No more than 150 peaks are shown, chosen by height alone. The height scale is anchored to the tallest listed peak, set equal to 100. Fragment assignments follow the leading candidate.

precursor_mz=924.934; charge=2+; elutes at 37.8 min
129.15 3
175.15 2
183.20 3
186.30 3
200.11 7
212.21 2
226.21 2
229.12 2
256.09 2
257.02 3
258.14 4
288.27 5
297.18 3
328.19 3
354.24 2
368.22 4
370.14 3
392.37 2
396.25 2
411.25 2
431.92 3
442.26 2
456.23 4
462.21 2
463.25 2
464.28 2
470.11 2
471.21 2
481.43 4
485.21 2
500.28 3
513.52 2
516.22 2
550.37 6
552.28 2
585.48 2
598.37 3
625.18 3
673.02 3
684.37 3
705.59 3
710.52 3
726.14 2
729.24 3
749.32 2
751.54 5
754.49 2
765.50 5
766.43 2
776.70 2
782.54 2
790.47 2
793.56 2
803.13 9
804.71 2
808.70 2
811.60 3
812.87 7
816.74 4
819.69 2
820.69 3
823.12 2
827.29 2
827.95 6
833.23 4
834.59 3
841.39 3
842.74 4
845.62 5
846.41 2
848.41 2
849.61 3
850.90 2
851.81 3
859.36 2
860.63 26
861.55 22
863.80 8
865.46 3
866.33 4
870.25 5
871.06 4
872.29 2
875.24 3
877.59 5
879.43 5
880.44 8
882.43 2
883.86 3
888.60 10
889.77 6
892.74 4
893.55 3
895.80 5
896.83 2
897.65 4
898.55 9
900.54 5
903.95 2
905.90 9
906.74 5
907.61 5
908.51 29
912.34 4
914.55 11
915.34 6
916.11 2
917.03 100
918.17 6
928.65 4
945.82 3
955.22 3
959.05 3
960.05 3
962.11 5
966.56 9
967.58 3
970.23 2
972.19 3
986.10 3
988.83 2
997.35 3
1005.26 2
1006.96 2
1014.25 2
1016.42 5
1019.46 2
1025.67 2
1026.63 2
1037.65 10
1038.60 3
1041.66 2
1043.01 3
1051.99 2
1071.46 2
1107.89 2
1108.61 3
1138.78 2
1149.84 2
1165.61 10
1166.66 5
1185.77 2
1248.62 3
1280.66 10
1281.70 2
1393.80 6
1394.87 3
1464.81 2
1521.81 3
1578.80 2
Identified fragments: y_4 392.37; y_5 +A 463.25; y_6 +S 550.37; y_9 +DVD 879.43; y_10 +S 966.56; y_11 +A 1037.65; y_12 +A 1108.61; y_13 +G 1165.61; y_14 +D 1280.66; y_15 +L 1393.80; y_16 +A 1464.81; y_17 +G 1521.81; b_4 328.19; b_6 +GA 456.23; b_8 +LD 684.37; y_1-H2O 129.15; y_3-NH3 288.27; y_20-H2O^2+ 880.44; b_2-NH3 183.20; b_5-NH3 368.22; b_7-NH3 552.28; b_11-H2O 865.46; y_10 iso1 967.58; y_11 iso1 1038.60; y_15 iso1 1394.87
Peptide: AQAGGALDGAASDVDSASSAK
Estimated probability: 99%
Modified residues: none | Calculated monoisotopic mass: 1847.8497 Da | Share of listed intensity explained: 17% | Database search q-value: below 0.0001 | Protein: RNA helicase (TGME49_253090, S8FAP9) | Protein positions: 563-583

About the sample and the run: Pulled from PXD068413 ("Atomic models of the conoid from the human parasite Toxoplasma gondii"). The sample under study is from Toxoplasma gondii. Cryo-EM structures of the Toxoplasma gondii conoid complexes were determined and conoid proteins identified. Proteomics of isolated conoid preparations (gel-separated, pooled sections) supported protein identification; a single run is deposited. Isolated conoid preparation run on 12% Bis-Tris SDS-PAGE, lanes cut into three sections and pooled, in-gel trypsin digestion; 2 h gradient on C18 CSH nanocolumn, Orbitrap Eclipse OT-IT-HCD. The protein sample was treated with trypsin for digestion. The peptides were measured on Orbitrap Eclipse. Fragments were measured at unit resolution, so match them within 0.5 m/z.